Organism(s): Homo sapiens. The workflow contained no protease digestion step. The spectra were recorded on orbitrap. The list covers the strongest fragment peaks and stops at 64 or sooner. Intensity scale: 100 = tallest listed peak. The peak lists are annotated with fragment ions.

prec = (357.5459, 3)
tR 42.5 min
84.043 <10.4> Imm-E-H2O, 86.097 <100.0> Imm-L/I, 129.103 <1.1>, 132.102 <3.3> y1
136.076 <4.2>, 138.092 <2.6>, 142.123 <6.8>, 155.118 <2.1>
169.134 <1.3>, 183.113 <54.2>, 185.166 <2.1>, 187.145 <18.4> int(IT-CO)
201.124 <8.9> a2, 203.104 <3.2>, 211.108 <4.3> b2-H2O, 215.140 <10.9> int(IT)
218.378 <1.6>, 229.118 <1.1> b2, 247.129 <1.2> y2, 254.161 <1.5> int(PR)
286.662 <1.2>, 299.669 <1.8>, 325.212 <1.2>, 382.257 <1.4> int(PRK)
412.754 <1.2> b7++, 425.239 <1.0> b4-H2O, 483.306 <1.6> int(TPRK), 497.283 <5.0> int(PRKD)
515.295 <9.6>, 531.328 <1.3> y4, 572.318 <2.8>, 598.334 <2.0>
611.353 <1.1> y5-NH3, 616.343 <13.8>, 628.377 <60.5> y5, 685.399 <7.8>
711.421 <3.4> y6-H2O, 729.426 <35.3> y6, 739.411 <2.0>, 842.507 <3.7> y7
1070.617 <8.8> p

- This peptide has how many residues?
  9 residues in total.

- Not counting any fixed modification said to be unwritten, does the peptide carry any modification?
  No modifications to list.

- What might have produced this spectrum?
  EVITPRKDL
Match probability: 99%

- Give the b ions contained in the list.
  b2 and b7.